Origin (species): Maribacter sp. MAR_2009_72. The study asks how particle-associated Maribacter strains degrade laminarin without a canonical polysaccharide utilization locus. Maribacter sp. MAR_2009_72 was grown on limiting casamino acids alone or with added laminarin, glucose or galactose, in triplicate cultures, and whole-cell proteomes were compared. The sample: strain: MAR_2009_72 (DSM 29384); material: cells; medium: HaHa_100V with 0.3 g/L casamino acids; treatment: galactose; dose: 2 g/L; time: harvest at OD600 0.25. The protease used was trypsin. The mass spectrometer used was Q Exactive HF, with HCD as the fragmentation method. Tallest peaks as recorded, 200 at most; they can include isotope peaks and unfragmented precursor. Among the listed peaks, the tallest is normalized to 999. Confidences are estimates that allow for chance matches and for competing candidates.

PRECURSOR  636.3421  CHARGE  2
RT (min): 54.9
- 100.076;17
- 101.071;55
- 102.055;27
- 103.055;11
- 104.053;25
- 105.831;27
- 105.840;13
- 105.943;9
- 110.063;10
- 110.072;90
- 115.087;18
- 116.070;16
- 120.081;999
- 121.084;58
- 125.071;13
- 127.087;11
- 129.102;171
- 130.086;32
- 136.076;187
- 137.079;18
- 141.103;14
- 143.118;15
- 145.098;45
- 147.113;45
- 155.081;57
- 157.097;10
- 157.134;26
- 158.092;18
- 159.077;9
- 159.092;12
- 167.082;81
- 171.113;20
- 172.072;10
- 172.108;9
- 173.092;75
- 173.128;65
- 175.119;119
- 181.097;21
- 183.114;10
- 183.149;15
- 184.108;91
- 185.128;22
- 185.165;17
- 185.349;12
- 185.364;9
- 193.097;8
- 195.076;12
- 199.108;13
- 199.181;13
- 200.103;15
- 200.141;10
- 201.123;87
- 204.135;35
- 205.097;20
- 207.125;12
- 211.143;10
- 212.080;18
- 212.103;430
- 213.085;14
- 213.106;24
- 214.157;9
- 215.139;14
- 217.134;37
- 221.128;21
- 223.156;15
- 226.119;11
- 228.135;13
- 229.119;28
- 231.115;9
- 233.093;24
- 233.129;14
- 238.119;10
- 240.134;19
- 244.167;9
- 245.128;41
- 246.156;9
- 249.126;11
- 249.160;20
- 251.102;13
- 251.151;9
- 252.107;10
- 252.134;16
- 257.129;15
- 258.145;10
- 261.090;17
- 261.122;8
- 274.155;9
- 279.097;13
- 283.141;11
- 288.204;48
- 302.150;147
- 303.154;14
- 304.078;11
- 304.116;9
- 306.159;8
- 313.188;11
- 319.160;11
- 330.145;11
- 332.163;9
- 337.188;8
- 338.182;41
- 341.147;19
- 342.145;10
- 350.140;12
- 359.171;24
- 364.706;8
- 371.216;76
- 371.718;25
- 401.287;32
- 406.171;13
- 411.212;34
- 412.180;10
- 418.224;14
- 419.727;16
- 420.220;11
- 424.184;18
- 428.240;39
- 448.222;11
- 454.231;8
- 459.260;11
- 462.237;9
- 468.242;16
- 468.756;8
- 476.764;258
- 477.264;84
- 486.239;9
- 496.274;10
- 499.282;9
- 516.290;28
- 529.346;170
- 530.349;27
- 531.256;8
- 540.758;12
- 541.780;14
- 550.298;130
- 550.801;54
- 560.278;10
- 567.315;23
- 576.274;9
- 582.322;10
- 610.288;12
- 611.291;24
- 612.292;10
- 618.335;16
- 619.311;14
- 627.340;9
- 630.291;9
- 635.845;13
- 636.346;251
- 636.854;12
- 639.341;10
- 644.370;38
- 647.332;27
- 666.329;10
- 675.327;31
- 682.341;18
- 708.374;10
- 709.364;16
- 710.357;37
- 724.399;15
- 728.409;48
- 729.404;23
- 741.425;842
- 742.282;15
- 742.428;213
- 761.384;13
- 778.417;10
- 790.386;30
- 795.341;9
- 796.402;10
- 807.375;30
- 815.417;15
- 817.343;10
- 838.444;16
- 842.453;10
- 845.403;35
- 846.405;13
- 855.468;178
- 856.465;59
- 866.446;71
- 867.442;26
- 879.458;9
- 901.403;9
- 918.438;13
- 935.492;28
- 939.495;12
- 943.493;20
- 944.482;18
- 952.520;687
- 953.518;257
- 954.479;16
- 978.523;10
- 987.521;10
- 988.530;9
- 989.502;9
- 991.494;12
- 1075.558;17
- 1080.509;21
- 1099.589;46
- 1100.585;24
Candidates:
#1 ATFPNPDQILR | 99%
Mods: none; Molecular formula: C57H90N16O17; Precursor error: +2.1 ppm; Cleavages seen: 9 of 10; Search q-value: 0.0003; Source protein: Membrane fusion protein, multidrug efflux system (SAMN05192540_0977, A0A1H4KM39)
Annotated peaks:
175.12,y1
288.20,y2
401.29,y3
529.35,y4
644.37,y5
741.43,y6
371.22,y6^2
855.47,y7
428.24,y7^2
952.52,y8
476.76,y8^2
1099.59,y9
550.30,y9^2
173.09,b2
531.26,b5
158.09,y1-17
724.40,y6-17
838.44,y7-17
419.73,y7-17^2
935.49,y8-17
541.78,y9-17^2
155.08,b2-18
302.15,b3-18
145.10,a2
627.34,p-18^2
184.11,int(PN-28)
212.10,int(PN)
213.09,int(PD)
217.13,int(FP-28)
245.13,int(FP)
341.15,int(PDQ)
359.17,int(FPN)
424.18,int(PNPD)
454.23,int(PDQI)
101.07,immonium Q
120.08,immonium F
121.08,immonium F isotope
213.11,int(PN) isotope
303.15,b3-18 isotope
371.72,y6^2 isotope
477.26,y8^2 isotope
530.35,y4 isotope
550.80,y9^2 isotope
742.43,y6 isotope
856.47,y7 isotope
953.52,y8 isotope
1100.59,y9 isotope
Probable second peptide in the scan: YGNAPDAQFVYDASYVK (3+, m/z 636.63): y1 147.11, b4 406.17, y4 496.27, y5 567.32, y6 682.34, b8 817.34, y7 845.40